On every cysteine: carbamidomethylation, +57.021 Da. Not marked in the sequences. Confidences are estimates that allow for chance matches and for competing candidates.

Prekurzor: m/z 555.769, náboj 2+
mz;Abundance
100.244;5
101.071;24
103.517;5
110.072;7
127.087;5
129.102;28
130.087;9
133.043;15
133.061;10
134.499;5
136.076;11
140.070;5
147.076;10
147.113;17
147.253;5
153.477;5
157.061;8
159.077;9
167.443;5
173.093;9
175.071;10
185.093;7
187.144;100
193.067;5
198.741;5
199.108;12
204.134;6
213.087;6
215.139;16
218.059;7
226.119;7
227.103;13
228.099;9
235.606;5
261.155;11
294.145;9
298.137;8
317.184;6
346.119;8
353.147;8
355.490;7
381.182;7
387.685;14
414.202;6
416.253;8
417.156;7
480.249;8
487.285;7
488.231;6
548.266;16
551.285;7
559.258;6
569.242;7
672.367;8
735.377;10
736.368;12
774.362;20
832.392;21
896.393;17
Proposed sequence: TICGQAVSM[Oxidation]K
Chance of being right: 99%
Modified residues: oxidation on M9
Matched intensity: 48%
Cleavage: one end was not made by the enzyme
Order not fixed by the main ion series: T1-I2, G4-Q5
Interpreted peaks: immonium Q 101.071 | y1-H2O 129.102 | y1-NH3 130.087 | immonium C(cam) 133.043 | y1 147.113 | a2 187.144 | b2 215.139 | y2 294.145 | y3-CH4SO 317.184 | CGQ internal 346.119 | y3 381.182 | y4-CH4SO 416.253 | CGQA internal 417.156 | y4 480.249 | y5-CH4SO 487.285 | y5 551.285 | y7-CH4SO 672.367 | y7 736.368 | y8 896.393

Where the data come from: Digestion: trypsin. These are HCD spectra acquired on Q Exactive HF.